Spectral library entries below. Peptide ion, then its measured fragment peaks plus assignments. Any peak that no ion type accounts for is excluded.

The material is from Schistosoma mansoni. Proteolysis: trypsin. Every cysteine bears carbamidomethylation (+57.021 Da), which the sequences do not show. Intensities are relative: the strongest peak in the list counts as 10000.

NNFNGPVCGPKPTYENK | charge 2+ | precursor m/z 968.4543
136.075=409 [imm. Y]
147.112=1027 [y1]
201.098=397 [a2]
212.067=2341 [b2-NH3]
226.155=2166 [internal PK]
229.093=6416 [b2]
234.124=353 [internal NF-CO]
244.130=626 [y2-NH3]
261.156=3474 [y2]
262.119=959 [internal NF]
283.177=478 [internal GPK]
359.136=1548 [b3-NH3]
372.187=469 [y3-H2O]
376.162=2527 [b3]
443.209=970 [internal CGPK]
547.226=1092 [b5]
553.262=877 [y4]
639.325=782 [internal PVCGPK]
733.350=673 [y6-H2O]
734.333=1382 [y6-NH3]
751.363=10000 [y6]
976.506=1274 [y8]
1033.531=5205 [y9]
1193.558=7471 [y10]
1389.673=4124 [y12]
1446.702=4907 [y13]
1543.709=1267 [y14-NH3]
1560.739=2979 [y14]
Probability correct: 99%

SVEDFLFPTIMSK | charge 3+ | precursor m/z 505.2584
120.081=10000 [imm. F]
129.102=1320 [y1-H2O]
130.086=280 [y1-NH3]
147.113=497 [y1]
159.113=2090 [a2]
171.113=312 [internal PT-CO]
181.097=671 [internal PT-H2O]
187.108=375 [b2]
199.108=578 [internal PT]
216.134=142 [y2-H2O]
233.165=282 [internal FL-CO]
234.144=1191 [y2]
245.077=575 [internal ED]
261.160=181 [internal FL]
263.103=345 [internal DF]
294.182=432 [internal PTI-H2O]
312.192=830 [internal PTI]
346.180=201 [internal TIM]
365.186=1000 [y3]
392.145=231 [internal EDF]
413.166=309 [b4-H2O]
443.233=267 [internal PTIM]
478.270=749 [y4]
578.247=254 [b5]
579.318=877 [y5]
676.370=3630 [y6]
Probability correct: 99%

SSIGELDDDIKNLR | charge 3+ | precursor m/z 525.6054
147.076=2418 [a2]
157.061=641 [b2-H2O]
158.092=684 [y1-NH3]
175.071=1096 [b2]
175.119=3787 [y1]
270.146=573 [b3-H2O]
288.202=709 [y2]
300.156=569 [internal IGE]
402.247=2141 [y3]
530.342=3926 [y4]
643.426=3098 [y5]
758.453=3025 [y6]
873.479=3538 [y7]
988.503=10000 [y8]
1101.590=2310 [y9]
1287.655=1032 [y11]
Probability correct: 99%

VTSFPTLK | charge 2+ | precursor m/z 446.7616
70.066=873 [imm. P]
72.082=10000 [imm. V]
74.061=527 [imm. T]
84.081=413 [imm. K-NH3]
86.097=1142 [imm. L/I]
120.081=1635 [imm. F]
129.102=224 [y1-H2O]
130.087=180 [y1-NH3]
147.113=336 [y1]
171.113=554 [internal PT-CO]
173.129=2159 [a2]
181.097=408 [internal PT-H2O]
183.113=361 [b2-H2O]
199.108=487 [internal PT]
201.123=900 [b2]
207.114=229 [internal SF-CO]
235.108=118 [internal SF]
260.197=643 [y2]
294.182=477 [y5-H2O 2+]
312.193=303 [internal PTL]
361.246=120 [y3]
440.287=604 [y4-H2O]
458.298=3865 [y4]
587.360=101 [y5-H2O]
605.366=561 [y5]
692.397=1641 [y6]
793.441=1345 [y7]
Probability correct: 99%